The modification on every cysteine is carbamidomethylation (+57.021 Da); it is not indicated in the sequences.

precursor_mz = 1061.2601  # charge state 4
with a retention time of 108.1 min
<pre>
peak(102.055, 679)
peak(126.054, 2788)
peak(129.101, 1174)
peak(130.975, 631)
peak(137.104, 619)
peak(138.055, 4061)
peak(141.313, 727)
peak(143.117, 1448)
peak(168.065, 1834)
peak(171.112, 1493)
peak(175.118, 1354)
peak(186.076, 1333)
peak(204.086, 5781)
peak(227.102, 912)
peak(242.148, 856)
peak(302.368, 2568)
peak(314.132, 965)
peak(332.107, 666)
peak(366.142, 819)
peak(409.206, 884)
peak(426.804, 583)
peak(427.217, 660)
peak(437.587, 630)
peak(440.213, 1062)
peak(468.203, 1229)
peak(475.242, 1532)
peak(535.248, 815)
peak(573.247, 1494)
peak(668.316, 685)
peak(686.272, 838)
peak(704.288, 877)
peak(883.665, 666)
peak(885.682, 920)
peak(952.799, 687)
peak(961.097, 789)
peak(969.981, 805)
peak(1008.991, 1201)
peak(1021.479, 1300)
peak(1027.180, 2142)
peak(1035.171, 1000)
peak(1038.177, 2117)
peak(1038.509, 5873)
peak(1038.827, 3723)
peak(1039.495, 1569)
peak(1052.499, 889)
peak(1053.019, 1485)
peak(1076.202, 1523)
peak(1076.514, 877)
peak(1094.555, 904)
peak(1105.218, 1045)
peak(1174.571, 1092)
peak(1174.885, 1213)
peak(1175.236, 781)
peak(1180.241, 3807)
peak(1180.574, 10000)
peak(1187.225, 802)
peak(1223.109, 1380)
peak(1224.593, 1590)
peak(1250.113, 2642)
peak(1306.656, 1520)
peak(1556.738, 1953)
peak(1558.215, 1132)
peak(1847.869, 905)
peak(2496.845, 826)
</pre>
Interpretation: AVASEDMPESLPEAEQLLQQHAAIKEEIDAHRDDYHR 90%
Modifications: none | Error: +0.7 ppm | Backbone bonds with an ion: 11 of 36 | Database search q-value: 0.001
Assigned peaks: 102.055 = imm(E), 143.117 = a2, 171.112 = b2, 175.118 = y1, 242.148 = b3, 314.132 = int PES, 332.107 = int SED, 427.217 = int PESL, 440.213 = b5-H2O, 475.242 = y3, 535.248 = y8++, 573.247 = b6, 668.316 = int PEAEQL, 686.272 = b7-H2O, 704.288 = b7, 969.981 = y16++, 1038.177 = y26+++, 1038.509 = y17++, 1180.241 = y30+++, 1180.574 = y30+++ isotope, 1223.109 = y20++

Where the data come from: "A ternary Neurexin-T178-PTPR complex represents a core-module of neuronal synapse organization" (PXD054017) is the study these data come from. The study covers Mus musculus and Rattus norvegicus. The sample: material: brain membrane fraction; treatment: none (input membranes); method: Q Exactive HF-X, HCD top25. Enzyme used for proteolysis: trypsin. The technique used to fragment the peptides was HCD.